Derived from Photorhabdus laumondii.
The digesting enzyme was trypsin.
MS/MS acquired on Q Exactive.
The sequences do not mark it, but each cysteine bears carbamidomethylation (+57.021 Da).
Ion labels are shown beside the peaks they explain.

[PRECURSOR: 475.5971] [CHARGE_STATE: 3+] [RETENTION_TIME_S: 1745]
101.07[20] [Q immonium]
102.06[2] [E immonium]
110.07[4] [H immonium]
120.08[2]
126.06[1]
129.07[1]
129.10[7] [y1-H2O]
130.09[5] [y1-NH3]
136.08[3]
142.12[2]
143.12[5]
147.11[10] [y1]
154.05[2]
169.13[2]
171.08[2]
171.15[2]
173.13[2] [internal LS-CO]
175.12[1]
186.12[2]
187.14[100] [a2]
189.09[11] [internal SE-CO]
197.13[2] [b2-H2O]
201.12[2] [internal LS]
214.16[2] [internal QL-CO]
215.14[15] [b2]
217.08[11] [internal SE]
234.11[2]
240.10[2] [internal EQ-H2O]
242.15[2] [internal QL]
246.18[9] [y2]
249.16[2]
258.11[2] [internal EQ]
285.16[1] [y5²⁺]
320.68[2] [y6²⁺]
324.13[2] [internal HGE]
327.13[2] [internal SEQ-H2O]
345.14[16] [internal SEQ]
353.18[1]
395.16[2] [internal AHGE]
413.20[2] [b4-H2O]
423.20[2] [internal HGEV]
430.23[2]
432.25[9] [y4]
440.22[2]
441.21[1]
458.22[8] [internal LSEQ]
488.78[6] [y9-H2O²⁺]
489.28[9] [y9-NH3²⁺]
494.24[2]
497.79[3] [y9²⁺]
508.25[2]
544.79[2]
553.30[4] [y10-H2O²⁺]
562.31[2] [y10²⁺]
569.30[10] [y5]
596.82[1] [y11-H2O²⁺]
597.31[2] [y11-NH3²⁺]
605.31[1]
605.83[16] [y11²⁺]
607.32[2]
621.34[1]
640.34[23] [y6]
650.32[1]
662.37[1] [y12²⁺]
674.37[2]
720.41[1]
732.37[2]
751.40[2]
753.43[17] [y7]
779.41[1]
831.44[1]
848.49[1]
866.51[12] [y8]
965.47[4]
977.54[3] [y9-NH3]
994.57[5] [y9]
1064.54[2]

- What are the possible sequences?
  1) TLSEQLIAHGEVK (99%)

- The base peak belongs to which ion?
  The m/z 187.14 peak is a2, meaning the first 2 residues (TL), charge 1+, minus CO.

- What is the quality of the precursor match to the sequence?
  The theoretical m/z is 475.5963, which gives an error of +1.7 ppm.

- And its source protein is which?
  peptidase Do (GPY51_09035, A0A6L9JHY0), residues 256 to 268.